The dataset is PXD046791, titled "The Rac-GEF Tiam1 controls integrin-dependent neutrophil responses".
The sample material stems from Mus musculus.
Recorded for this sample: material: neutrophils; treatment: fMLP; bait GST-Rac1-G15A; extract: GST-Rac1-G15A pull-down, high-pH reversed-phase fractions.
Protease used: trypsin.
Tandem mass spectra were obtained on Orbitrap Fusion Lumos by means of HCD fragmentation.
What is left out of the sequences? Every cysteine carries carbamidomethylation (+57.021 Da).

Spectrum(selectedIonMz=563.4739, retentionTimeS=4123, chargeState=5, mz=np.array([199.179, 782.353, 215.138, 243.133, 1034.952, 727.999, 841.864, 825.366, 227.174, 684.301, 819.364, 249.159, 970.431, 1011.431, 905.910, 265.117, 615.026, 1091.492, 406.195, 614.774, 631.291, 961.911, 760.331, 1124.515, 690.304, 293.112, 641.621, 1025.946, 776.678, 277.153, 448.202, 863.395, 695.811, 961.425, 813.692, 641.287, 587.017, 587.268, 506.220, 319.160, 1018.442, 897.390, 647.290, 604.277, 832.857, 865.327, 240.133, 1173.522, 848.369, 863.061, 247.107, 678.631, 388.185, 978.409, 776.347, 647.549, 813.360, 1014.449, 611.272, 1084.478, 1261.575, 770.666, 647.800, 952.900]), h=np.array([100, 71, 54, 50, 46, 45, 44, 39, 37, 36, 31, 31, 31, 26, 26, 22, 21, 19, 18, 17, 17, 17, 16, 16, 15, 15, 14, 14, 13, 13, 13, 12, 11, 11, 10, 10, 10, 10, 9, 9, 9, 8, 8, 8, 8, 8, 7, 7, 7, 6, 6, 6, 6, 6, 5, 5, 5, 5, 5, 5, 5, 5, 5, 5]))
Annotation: 199.18 is a(2); 215.14 is int. LE-CO; 227.17 is b(2); 243.13 is int. LE; 249.16 is int. YL-CO; 265.12 is int. EY-CO; 277.15 is int. YL; 293.11 is int. EY; 319.16 is y(3); 388.19 is int. LEY-H2O; 406.20 is int. LEY; 448.20 is y(4); 506.22 is y(8)^2; 604.28 is y(14)^3; 631.29 is y(10)^2; 647.29 is y(15)^3; 690.30 is y(16)^3; 695.81 is y(11)^2; 728.00 is y(17)^3; 760.33 is y(12)^2; 782.35 is y(18)^3; 825.37 is y(19)^3; 832.86 is y(13)-H2O^2; 841.86 is y(13)^2; 848.37 is y(7); 863.06 is y(20)^3; 863.40 is y(20)^3 M+1; 897.39 is y(14)-NH3^2; 905.91 is y(14)^2; 961.43 is y(15)-H2O^2; 961.91 is y(15)-NH3^2; 970.43 is y(15)^2; 1011.43 is y(8); 1025.95 is y(16)-H2O^2; 1034.95 is y(16)^2; 1091.49 is y(17)^2; 1124.52 is y(9); 1261.58 is y(10)
Proposed peptide: LLLEYLEEKYEEHLYERDEGDK (99%)
Modifications: none
Precursor error: -4.0 ppm
Intensity explained: 77%
Cleavages seen: 16 of 21
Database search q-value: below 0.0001
Species: Schistosoma japonicum
Neutral mass: 2812.333 Da
Order taken from the database: E16-D18, G20-K22